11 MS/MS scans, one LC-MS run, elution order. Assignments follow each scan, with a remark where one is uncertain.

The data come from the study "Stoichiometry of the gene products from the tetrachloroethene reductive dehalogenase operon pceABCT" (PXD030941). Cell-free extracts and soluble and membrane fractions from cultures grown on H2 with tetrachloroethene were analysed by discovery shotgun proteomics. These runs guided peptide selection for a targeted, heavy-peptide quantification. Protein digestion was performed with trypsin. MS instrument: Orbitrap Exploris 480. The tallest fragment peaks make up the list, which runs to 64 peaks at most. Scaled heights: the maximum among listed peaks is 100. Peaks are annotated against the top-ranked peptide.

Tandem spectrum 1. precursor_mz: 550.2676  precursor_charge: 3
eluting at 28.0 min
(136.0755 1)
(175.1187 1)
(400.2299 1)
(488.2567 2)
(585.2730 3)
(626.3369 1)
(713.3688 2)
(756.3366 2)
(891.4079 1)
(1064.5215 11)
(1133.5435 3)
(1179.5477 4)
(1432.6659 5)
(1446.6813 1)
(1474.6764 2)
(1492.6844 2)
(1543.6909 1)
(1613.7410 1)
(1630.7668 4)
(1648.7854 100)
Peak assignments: [(136.0755, "imm. Y"), (175.1187, "y1"), (400.2299, "y3"), (585.2730, "b5"), (626.3369, "y5-NH3"), (713.3688, "y6-NH3"), (756.3366, "b8"), (1064.5215, "y10"), (1179.5477, "y11"), (1432.6659, "y13-NH3"), (1446.6813, "a14"), (1474.6764, "b14"), (1648.7854, "p")]
Call: AQNRN[Deamidated]GGGYSSRPQR (strong, 90%)
Share of listed intensity explained: 90%; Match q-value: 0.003

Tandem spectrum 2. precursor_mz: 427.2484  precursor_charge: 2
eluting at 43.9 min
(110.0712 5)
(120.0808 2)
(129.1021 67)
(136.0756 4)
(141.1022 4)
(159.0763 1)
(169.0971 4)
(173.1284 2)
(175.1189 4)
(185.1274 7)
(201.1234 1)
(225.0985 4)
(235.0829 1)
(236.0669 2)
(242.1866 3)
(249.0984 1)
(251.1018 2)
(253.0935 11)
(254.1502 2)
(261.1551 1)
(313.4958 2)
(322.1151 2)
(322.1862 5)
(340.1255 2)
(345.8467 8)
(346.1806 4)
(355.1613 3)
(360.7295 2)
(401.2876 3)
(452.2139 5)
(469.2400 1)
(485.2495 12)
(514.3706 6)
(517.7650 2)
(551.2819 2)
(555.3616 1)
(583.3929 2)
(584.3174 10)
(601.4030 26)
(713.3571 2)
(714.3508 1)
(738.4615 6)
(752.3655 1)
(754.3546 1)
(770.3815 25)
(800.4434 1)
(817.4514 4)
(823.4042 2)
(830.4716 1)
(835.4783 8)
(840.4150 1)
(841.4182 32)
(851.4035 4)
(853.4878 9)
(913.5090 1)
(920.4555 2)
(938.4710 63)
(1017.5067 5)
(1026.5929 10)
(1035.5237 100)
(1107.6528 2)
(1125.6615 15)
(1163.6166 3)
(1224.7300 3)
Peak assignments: [(110.0712, "imm. H"), (175.1189, "y1"), (225.0985, "a2"), (235.0829, "b2-H2O"), (253.0935, "b2"), (322.1151, "b3-H2O"), (340.1255, "b3"), (360.7295, "y6-H2O^2"), (401.2876, "y3"), (514.3706, "y4"), (583.3929, "y5-H2O"), (601.4030, "y5"), (738.4615, "y6"), (853.4878, "p")]
Call: DHSIIIR (moderate, 80%) or something else (very weak, 20%)

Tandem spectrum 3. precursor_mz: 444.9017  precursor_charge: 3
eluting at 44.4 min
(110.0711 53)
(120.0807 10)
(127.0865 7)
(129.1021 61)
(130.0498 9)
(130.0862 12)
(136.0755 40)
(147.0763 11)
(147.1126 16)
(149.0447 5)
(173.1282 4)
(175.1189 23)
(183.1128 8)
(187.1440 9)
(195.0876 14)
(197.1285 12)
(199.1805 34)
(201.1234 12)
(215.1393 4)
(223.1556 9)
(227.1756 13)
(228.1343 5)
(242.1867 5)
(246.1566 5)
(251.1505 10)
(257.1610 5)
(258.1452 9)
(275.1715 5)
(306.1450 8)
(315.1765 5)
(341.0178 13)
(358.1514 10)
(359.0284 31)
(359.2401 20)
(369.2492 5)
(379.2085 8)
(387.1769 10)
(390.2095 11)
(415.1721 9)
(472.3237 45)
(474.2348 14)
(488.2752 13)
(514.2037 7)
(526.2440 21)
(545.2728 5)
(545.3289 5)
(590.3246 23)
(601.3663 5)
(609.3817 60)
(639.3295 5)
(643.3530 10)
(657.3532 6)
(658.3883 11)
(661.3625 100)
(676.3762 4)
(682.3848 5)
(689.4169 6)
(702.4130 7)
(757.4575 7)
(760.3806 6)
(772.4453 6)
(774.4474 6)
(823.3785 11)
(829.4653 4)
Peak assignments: [(110.0711, "imm. H"), (129.1021, "y1-H2O"), (130.0862, "y1-NH3"), (136.0755, "imm. Y"), (147.1126, "y1"), (195.0876, "b2"), (257.1610, "y2-H2O"), (258.1452, "y2-NH3"), (275.1715, "y2"), (358.1514, "b3"), (514.2037, "b5-H2O"), (601.3663, "y5"), (702.4130, "y6")]
Call: GHYSSVTINVQK (very strong, 98%)
Share of listed intensity explained: 26%; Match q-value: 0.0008

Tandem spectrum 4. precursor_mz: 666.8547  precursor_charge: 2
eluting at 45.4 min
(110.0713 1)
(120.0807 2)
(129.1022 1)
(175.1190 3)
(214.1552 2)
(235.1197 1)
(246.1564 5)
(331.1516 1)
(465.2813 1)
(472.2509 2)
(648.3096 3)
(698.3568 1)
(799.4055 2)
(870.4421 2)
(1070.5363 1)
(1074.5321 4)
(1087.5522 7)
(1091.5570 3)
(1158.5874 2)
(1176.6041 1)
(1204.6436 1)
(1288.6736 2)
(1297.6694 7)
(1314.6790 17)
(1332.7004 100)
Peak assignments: [(120.0807, "imm. F"), (175.1190, "y1"), (214.1552, "a2"), (246.1564, "y2"), (472.2509, "y4"), (698.3568, "y6-NH3"), (799.4055, "y7-NH3"), (870.4421, "y8-NH3"), (1074.5321, "y10-NH3"), (1087.5522, "b10"), (1091.5570, "y10"), (1158.5874, "b11"), (1204.6436, "y11"), (1332.7004, "p")]
Call: QLGFATSRPEAR (strong, 90%)
Share of listed intensity explained: 79%; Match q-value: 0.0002

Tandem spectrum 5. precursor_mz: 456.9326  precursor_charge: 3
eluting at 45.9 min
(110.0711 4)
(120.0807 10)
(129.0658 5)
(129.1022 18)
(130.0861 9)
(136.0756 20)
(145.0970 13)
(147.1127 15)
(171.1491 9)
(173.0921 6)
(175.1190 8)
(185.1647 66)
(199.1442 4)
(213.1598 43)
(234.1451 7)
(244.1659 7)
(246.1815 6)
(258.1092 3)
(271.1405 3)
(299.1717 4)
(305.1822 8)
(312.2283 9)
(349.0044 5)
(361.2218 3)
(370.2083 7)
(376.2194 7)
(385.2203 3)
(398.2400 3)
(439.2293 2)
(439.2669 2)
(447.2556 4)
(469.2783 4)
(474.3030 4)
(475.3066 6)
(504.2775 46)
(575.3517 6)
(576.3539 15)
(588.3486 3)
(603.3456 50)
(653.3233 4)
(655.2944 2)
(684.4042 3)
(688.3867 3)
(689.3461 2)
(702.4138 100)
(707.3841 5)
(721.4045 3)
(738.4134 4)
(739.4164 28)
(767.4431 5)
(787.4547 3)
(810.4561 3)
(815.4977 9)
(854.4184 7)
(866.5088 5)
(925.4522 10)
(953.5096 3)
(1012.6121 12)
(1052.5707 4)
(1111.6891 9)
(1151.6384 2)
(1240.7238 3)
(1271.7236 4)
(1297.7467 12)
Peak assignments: [(129.0658, "b2"), (129.1022, "y1-H2O"), (130.0861, "y1-NH3"), (147.1127, "y1"), (246.1815, "y2"), (258.1092, "b3"), (1012.6121, "y9"), (1111.6891, "y10"), (1240.7238, "y11"), (1297.7467, "y12")]
Call: AGEVVERPVSVVK (strong, 85%) or something else (very weak, 15%)
Share of listed intensity explained: 13%; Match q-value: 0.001

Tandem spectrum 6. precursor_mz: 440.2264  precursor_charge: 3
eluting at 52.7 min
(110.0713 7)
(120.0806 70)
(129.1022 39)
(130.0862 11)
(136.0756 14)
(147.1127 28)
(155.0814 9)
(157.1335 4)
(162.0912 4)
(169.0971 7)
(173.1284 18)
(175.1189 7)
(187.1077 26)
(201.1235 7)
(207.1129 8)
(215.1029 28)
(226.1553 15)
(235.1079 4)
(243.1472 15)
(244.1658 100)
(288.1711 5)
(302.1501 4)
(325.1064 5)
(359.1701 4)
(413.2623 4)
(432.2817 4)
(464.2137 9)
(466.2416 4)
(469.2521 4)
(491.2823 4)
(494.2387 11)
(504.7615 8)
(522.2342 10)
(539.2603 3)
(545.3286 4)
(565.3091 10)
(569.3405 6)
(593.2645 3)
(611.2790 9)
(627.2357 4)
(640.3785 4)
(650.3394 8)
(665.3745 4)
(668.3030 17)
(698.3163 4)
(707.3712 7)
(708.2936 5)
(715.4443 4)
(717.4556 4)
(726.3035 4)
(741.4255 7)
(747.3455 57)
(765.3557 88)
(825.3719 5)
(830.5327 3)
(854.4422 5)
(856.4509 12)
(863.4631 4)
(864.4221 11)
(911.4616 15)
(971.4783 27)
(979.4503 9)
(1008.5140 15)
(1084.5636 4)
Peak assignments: [(110.0713, "imm. H"), (120.0806, "imm. F"), (129.1022, "y1-H2O"), (130.0862, "y1-NH3"), (147.1127, "y1"), (173.1284, "y3^2"), (207.1129, "a2"), (235.1079, "b2"), (432.2817, "y4"), (569.3405, "y5"), (640.3785, "y6"), (741.4255, "y7"), (856.4509, "y8"), (971.4783, "y9"), (1084.5636, "y10")]
Call: FSLDDTAHSVVK (very strong, 99%)
Share of listed intensity explained: 29%; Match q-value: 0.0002

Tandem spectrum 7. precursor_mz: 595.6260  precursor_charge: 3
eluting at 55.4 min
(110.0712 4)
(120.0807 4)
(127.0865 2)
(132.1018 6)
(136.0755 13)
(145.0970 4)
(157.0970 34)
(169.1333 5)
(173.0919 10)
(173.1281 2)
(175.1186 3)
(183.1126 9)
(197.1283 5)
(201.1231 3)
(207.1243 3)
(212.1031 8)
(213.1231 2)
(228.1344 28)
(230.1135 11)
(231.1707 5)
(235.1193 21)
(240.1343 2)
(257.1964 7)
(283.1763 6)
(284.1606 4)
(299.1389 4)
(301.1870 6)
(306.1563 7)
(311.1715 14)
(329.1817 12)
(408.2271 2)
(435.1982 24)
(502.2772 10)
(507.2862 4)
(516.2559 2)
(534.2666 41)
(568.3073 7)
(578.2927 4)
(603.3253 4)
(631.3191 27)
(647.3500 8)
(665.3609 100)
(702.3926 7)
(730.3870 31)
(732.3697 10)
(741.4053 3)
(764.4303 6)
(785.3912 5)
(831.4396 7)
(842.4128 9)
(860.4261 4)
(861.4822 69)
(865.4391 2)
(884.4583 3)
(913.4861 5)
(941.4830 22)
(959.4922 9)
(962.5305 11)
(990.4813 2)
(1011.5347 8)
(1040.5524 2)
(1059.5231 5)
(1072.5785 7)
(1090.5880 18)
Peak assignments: [(110.0712, "imm. H"), (120.0807, "imm. F"), (136.0755, "imm. Y"), (175.1186, "y1"), (299.1389, "a2"), (865.4391, "y7"), (1059.5231, "y9")]
Call: YYSAIQGHDVTVFER (very weak, 30%) or something else (moderate, 70%)

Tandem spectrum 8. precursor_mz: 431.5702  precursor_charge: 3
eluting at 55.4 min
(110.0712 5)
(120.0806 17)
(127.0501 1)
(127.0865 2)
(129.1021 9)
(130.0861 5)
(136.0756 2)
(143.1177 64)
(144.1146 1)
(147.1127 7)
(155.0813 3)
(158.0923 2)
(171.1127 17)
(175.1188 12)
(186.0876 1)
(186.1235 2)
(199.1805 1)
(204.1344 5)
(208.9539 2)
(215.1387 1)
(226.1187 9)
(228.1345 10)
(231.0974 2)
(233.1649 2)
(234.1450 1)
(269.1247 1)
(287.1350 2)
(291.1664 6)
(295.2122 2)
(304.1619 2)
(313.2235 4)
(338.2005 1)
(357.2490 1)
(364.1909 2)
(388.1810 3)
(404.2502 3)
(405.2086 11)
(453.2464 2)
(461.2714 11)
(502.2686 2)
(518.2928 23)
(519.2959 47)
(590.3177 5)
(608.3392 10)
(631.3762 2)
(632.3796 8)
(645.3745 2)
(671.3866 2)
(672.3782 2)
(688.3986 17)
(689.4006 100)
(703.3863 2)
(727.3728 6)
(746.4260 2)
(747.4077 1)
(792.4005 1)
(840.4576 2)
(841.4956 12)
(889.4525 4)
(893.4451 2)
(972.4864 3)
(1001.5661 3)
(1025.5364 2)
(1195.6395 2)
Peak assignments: [(110.0712, "imm. H"), (127.0865, "a2"), (129.1021, "y1-H2O"), (130.0861, "y1-NH3"), (147.1127, "y1"), (155.0813, "b2"), (186.1235, "y2-H2O"), (204.1344, "y2"), (364.1909, "y7^2"), (404.2502, "y4"), (453.2464, "b5"), (590.3177, "y6"), (703.3863, "b7"), (727.3728, "y7"), (840.4576, "y8"), (889.4525, "b9"), (972.4864, "b10-H2O"), (1025.5364, "y10"), (1195.6395, "y12")]
Call: PGLGQIHADTVGK (strong, 90%)
Share of listed intensity explained: 14%; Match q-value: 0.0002

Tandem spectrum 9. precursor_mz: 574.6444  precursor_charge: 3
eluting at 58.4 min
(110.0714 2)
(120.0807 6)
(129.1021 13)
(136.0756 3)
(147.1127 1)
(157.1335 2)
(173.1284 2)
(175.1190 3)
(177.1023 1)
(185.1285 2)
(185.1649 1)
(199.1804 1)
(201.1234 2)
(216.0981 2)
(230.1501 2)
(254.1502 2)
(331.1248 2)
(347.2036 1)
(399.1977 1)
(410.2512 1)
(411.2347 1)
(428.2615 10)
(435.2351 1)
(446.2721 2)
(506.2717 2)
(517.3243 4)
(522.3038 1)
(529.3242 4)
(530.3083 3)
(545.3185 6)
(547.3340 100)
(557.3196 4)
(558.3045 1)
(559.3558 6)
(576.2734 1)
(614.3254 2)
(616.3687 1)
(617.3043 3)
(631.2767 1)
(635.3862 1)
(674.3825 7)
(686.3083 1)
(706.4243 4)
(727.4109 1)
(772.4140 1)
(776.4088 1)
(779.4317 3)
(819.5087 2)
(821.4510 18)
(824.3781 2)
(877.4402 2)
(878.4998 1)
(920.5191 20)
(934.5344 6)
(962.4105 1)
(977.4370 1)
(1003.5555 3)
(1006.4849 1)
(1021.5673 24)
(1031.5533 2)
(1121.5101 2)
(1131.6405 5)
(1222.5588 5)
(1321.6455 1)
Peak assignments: [(110.0714, "imm. H"), (175.1190, "y1"), (614.3254, "y5"), (727.4109, "y6"), (776.4088, "y14^2")]
Call: AVHLETSTGVLNDLPR (weak, 60%) or something else (weak, 40%)

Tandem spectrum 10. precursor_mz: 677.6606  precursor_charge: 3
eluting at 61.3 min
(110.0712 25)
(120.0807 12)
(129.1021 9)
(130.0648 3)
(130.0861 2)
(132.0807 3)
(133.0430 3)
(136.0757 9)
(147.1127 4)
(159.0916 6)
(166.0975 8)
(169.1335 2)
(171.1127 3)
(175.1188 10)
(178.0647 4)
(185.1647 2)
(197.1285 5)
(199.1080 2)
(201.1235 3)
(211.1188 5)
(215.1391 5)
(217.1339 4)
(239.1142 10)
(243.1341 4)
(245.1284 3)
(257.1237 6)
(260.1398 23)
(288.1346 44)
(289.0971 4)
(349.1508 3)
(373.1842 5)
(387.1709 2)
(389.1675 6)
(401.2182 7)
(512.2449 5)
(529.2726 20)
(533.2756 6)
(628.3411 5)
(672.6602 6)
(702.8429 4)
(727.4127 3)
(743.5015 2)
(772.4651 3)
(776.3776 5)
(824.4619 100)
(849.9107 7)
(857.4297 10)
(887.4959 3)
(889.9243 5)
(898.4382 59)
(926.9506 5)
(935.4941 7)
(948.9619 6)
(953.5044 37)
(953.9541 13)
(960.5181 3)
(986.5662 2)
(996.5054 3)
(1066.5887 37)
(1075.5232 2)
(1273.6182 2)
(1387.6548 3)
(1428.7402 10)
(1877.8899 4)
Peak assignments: [(129.1021, "y1-H2O"), (130.0861, "y1-NH3"), (133.0430, "a1"), (147.1127, "y1"), (159.0916, "imm. W"), (289.0971, "b2"), (533.2756, "y5"), (960.5181, "y9"), (1428.7402, "y13")]
Call: C[Carbamidomethyl]QWQPEELADKLPASMK (moderate, 65%) or something else (very weak, 35%)

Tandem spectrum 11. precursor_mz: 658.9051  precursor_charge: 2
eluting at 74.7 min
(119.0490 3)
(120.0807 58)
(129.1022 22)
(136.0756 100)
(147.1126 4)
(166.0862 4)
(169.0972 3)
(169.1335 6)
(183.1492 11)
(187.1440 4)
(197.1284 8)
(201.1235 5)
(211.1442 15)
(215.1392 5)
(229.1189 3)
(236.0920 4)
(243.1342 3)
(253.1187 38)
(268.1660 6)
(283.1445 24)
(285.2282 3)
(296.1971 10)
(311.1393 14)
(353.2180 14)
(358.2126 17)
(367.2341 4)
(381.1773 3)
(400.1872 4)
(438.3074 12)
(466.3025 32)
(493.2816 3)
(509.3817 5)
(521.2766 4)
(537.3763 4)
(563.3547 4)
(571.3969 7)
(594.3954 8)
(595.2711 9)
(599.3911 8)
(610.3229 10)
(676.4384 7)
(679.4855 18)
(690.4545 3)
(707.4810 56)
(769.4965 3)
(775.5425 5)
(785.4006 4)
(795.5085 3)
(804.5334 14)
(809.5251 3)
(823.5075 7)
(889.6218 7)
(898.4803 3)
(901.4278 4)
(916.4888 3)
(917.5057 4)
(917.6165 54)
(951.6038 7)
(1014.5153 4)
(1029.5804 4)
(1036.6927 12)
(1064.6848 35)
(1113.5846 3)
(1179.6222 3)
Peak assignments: [(120.0807, "imm. F"), (136.0756, "imm. Y"), (169.1335, "int(PV-CO)"), (183.1492, "int(IP-CO)"), (197.1284, "int(PV)"), (211.1442, "int(IP)"), (253.1187, "y2"), (268.1660, "int(GIP)"), (283.1445, "int(FY-CO)"), (296.1971, "int(PVV)"), (311.1393, "int(FY)"), (353.2180, "int(PVVG)"), (358.2126, "int(PIF)"), (367.2341, "int(VGIP)"), (400.1872, "y3"), (438.3074, "b4"), (466.3025, "int(PVVGI)"), (509.3817, "a5"), (521.2766, "int(PIFY)"), (537.3763, "b5"), (563.3547, "int(PVVGIP)"), (594.3954, "b6"), (610.3229, "y5"), (679.4855, "a7"), (690.4545, "b7-NH3"), (707.4810, "b7"), (804.5334, "b8"), (889.6218, "a9"), (917.6165, "b9"), (1036.6927, "a10"), (1064.6848, "b10")]
Call: KIPVVGIPIFYA (very strong, 99%)
Share of listed intensity explained: 79%; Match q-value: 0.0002